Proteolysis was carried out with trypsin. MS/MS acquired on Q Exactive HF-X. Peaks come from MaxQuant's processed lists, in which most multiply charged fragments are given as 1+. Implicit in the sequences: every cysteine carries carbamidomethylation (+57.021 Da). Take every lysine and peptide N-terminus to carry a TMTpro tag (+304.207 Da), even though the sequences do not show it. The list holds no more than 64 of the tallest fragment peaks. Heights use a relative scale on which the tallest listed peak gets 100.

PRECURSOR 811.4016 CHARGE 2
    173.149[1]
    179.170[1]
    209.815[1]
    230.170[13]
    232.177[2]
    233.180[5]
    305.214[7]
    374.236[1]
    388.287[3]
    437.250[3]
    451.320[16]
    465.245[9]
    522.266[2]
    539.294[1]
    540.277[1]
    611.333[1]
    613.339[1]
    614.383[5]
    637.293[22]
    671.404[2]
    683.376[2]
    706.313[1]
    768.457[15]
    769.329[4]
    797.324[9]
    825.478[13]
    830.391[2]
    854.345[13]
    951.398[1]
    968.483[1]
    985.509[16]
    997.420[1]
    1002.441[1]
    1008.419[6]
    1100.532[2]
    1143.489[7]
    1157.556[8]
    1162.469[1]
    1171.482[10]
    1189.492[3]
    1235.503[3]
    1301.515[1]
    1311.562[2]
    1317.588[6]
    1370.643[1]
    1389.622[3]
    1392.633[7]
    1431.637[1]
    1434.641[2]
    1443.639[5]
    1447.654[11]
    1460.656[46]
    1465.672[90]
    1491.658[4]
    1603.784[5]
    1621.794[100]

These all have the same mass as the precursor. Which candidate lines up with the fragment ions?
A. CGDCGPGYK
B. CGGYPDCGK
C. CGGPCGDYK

Result: A, CGDCGPGYK.

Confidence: high, 99%
Annotated peaks: p 1621.794, b3 637.293, y6 985.509, y1 451.320, y4 768.457, b5 854.345, y5 825.478, b8 1171.482, b4 797.324, b1 465.245, y8 1157.556, intact tag 305.214, a8 1143.489, b7 1008.419, y2 614.383, a4 769.329, a1 437.250, y3 671.404, y7 1100.532, b2 522.266, y6-NH3 968.483, b6 951.398